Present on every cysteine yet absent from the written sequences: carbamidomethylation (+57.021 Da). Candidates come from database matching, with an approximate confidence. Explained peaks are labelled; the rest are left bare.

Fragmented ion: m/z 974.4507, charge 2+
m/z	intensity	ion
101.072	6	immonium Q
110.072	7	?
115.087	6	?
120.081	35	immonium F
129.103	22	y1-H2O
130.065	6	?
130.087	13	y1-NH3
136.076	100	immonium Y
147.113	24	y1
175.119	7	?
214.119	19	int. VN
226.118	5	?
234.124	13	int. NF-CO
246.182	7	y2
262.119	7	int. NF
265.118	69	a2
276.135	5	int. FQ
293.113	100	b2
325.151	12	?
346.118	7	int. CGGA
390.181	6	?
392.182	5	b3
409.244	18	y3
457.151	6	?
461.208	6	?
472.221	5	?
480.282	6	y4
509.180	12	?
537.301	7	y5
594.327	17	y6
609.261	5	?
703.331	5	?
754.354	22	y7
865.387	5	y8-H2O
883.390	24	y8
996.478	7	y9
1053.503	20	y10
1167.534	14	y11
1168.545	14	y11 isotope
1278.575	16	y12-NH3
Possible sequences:
  YEVNFQNGIECGGAYVK 99%
Modifications: only the fixed ones
Mass error: +1.8 ppm
Matched intensity: 87%
Backbone bonds with an ion: 13 of 16
From protein: Calnexin (CANX, P27824)
Protein positions: 150-166
Organism: Homo sapiens
Precursor neutral mass: 1946.887 Da

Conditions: Derived from Homo sapiens. Recorded for this sample: material: primary macrophages; treatment: influenza A virus infection (H3N2 Udorn); time: 6 h; extract: phosphopeptide enrichment (iron affinity); method: Q Exactive positive DDA top10 HCD, 110 min gradient. Ions fragmented via HCD.